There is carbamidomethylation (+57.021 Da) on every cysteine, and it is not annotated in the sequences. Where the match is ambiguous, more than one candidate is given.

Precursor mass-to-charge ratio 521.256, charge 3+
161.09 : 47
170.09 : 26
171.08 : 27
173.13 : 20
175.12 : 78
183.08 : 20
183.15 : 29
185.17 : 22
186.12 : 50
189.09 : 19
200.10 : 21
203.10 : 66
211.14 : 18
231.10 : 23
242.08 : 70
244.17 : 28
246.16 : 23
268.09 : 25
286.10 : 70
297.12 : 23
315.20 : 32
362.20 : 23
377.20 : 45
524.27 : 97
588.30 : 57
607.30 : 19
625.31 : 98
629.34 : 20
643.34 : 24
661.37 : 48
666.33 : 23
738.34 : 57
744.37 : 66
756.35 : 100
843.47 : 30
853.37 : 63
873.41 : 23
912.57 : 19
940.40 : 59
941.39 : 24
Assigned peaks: 362.20 [y3]; 588.30 [y5]; 666.33 [y11++]; 231.10 [b2]; 629.34 [b5-H2O]; 203.10 [a2]
Top candidate: TELRFPDDPESQK
Match probability: 0.90
Modifications: none
Molecular formula: C67H104N18O25
Calculated mass: 1560.7420 Da
Matched intensity: 13%
Bonds covered: 3 of 12
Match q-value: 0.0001
Organism: Bombyx mori
Neutral mass: 1560.746 Da

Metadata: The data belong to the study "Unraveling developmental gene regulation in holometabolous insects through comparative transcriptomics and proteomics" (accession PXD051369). The material is from Bombyx mori. Experimental condition: material: whole animal; time: pupa, day 3 post-pupation; stage: pupa. The proteins had been digested by trypsin. Note that the data were acquired on Orbitrap Exploris 480 with HCD fragmentation.